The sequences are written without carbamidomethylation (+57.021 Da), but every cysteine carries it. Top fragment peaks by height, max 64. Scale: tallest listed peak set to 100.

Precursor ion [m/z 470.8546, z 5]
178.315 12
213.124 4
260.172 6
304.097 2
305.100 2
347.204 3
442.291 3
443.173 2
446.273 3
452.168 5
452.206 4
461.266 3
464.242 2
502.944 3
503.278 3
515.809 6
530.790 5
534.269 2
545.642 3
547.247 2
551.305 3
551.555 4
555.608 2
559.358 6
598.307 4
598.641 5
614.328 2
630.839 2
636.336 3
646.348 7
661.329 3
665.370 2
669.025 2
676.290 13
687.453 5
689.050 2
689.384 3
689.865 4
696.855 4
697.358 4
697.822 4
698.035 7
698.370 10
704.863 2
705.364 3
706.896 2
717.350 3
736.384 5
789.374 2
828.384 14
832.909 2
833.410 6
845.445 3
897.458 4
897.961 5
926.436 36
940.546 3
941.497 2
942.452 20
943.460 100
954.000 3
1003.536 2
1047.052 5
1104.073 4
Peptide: KNSVIKVPM(ox)M(ox)NSKKYPVAHF, firm
Molecular formula: C106H172N28O28S2 | Calculated monoisotopic mass: 2349.2337 Da | Explained intensity: 26% | Bonds covered: 13 of 19 | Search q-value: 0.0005 | From protein: Plasma protease C1 inhibitor (SERPING1, P05155) | Protein positions: 316-335 | Species: Homo sapiens
Peak labels: 717.350 = z6; 845.445 = z7; 530.790 = z9++; 661.329 = z11++; 832.909 = z14++; 555.608 = z14+++; 598.307 = z15+++; 669.025 = z17+++; 698.035 = z18+++; 260.172 = c2; 347.204 = c3; 446.273 = c4; 559.358 = c5; 687.453 = c6; 442.291 = c8++; 515.809 = c9++; 646.348 = c11++; 689.865 = c12++; 502.944 = c13+++; 545.642 = c14+++; 665.370 = c17+++; 689.050 = c18+++; 503.278 = c13+++ M+1; 598.641 = z15+++ M+1; 689.384 = c18+++ M+1; 698.370 = z18+++ M+1

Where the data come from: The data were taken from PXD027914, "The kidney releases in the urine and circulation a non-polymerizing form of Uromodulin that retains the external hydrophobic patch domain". This one is from Homo sapiens. Sample details: method: Orbitrap Fusion Lumos, chymotrypsin digest, EThcD. The proteins were cleaved with chymotrypsin. Fragmentation used: EThcD.